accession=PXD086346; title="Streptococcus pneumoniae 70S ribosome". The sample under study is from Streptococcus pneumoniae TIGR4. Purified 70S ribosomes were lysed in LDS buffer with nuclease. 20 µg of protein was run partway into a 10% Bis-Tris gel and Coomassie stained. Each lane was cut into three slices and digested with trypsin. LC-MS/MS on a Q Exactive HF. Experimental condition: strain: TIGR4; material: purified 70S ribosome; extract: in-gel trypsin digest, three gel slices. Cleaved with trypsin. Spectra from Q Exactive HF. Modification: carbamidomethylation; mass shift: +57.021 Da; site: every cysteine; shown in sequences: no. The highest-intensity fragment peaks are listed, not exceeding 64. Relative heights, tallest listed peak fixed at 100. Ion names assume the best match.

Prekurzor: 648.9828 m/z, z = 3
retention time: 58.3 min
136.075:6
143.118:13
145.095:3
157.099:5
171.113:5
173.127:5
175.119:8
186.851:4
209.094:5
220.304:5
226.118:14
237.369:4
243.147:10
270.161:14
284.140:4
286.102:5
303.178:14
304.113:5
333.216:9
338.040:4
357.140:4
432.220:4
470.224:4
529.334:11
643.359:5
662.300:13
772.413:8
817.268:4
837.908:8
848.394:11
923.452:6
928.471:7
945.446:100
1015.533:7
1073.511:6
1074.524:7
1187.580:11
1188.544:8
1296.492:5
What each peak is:
y3 +SVK 333.216
y5 +PV 529.334
y7 +EN 772.413
y10 +SGV 1015.533
y18++ 923.452
b2 +VG 157.099
Candidate sequences:
- VGDGMQDNLSGVENPVSVK: fairly high, 90%
Modifications: none
Chemical formula: C80H133N23O31S
Calculated mass: 1943.9259 Da
Precursor mass error: +0.4 ppm
Bonds covered: 6 of 18
Species: Streptococcus pneumoniae
Neutral mass: 1943.927 Da
Further peaks fit a co-eluting peptide: VGIATDSLNKPWTEEQR [z=3] - y1 175.119, y2 303.178, y3 432.220, y6 848.394, y7 945.446, y9 1187.580